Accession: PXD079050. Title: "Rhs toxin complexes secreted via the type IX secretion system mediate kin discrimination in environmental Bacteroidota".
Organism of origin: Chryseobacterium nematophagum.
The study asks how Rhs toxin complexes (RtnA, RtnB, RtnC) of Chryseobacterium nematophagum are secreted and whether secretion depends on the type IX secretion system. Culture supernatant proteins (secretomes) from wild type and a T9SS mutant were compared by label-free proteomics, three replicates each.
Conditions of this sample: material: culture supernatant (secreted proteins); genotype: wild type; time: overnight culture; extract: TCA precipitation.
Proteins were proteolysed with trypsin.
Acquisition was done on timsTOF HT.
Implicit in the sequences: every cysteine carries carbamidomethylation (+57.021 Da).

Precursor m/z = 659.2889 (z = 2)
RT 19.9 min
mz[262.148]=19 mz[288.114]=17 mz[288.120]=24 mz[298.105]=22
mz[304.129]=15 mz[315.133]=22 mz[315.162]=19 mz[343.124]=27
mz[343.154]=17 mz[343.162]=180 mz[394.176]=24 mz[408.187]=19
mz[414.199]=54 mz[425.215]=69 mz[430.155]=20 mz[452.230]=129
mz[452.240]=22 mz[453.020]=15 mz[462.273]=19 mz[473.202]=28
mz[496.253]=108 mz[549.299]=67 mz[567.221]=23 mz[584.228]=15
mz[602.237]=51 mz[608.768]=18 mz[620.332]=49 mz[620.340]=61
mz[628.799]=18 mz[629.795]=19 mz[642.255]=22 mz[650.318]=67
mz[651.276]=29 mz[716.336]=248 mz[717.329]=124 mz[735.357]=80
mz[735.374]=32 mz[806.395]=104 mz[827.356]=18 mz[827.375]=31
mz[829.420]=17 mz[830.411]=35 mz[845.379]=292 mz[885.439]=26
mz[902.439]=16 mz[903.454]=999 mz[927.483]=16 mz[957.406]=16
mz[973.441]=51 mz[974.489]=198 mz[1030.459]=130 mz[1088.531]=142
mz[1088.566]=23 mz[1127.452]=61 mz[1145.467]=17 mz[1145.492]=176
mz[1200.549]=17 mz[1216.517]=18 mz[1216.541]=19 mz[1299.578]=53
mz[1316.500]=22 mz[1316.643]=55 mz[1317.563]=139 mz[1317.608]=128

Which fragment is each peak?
{"y2": 262.15, "y3": 425.22, "y4": 496.25, "y6": 716.34, "y7": 845.38, "y8": 973.44, "y9": 1030.46, "y10": 1145.49, "y11": 1216.52, "y11^2+": 608.77, "b3": 288.12, "b5": 473.20, "b6": 602.24, "y3-NH3": 408.19, "y7-H2O": 827.38, "b6-H2O": 584.23, "GQE internal": 315.13, "DGQE internal": 430.16}

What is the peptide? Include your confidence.
TADGQEGYAYSR
How sure: 0.99

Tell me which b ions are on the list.
b3, b5 and b6.

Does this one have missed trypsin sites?
No, none.

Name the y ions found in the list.
y2, y3, y4, y6, y7, y8, y9, y10 and y11.

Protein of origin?
SH3 domain-containing protein (D1631_07305, A0A3M7TE11), residues 124 to 135; number of other genes with the same peptide: 1.